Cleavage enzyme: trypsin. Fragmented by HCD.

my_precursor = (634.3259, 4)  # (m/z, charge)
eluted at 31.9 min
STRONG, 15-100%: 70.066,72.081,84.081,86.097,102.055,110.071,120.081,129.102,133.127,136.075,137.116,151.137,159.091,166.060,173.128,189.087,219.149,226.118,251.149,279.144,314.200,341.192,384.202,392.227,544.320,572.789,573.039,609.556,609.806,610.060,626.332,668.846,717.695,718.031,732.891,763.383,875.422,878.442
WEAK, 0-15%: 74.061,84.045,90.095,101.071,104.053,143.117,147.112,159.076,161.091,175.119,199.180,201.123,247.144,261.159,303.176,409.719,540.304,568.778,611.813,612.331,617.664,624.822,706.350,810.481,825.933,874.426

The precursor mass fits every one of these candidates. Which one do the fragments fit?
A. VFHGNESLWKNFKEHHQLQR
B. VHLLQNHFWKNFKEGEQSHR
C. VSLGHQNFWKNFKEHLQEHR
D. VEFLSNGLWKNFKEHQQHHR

VFHGNESLWKNFKEHHQLQR, option A. b and y ions that find a matching peak: 13 for A, 1 for B, 1 for C and 1 for D.

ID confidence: 99%
Labelled peaks: 72.081 immonium V, 86.097 immonium L/I, 573.039 y18^4 13C, 572.789 y18^4, 110.071 immonium H, 120.081 immonium F, 718.031 y17^3 13C, 763.383 y18^3, 219.149 a2, 341.192 y5^2, 159.091 immonium W, 668.846 y10^2, 84.081 immonium K-NH3, 717.695 y17^3, 609.806 y19^4 13C, 610.060 y19^4 13C2, 609.556 y19^4, 102.055 immonium E, 544.320 y4, 384.202 b3, 732.891 y11^2, 175.119 y1, 84.045 immonium E-H2O, 101.071 immonium Q, 303.176 y2, 409.719 y6^2, 247.144 b2, 825.933 y12^2, 617.664 y14^3